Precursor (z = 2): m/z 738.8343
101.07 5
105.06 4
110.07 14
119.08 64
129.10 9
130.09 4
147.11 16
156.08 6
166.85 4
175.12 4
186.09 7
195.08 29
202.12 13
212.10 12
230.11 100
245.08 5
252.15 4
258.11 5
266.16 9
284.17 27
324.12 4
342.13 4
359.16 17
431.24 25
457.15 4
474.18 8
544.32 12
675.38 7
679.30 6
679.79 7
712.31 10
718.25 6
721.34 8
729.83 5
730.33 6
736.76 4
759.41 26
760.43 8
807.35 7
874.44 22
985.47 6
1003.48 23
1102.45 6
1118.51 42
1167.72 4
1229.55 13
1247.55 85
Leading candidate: TQEDEDSQLFHK
Match probability: 0.99
Modifications: none
Calculated mass: 1475.6529 Da
Precursor mass error: +0.8 ppm
Explained intensity: 75%
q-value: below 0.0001
Measured neutral mass: 1475.654 Da
Fragment annotation: 230.11 -> b2 | 1247.55 -> y10 | 1118.51 -> y9 | 284.17 -> y2 | 759.41 -> y6 | 431.24 -> y3 | 1003.48 -> y8 | 874.44 -> y7 | 359.16 -> b3 | 147.11 -> y1 | 110.07 -> imm(H) | 202.12 -> a2 | 1229.55 -> y10-H2O | 212.10 -> b2-H2O | 544.32 -> y4 | 266.16 -> y2-H2O | 129.10 -> y1-H2O | 474.18 -> b4 | 679.79 -> y11-NH3 2+ | 985.47 -> y8-H2O | 679.30 -> y11-H2O 2+ | 730.33 -> precursor-NH3 2+ | 718.25 -> b6 | 258.11 -> int. QE | 101.07 -> imm(Q) | 729.83 -> precursor-H2O 2+ | 245.08 -> int. ED | 130.09 -> y1-NH3 | 342.13 -> b3-NH3 | 457.15 -> b4-NH3

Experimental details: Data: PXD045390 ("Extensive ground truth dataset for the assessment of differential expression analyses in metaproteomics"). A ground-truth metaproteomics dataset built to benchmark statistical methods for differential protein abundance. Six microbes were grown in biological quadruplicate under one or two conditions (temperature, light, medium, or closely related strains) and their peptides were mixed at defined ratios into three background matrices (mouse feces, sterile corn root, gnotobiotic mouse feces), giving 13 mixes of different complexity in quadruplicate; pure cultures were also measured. Enzyme used for proteolysis: trypsin. Instrument: Orbitrap Exploris 480 (fragmentation by HCD).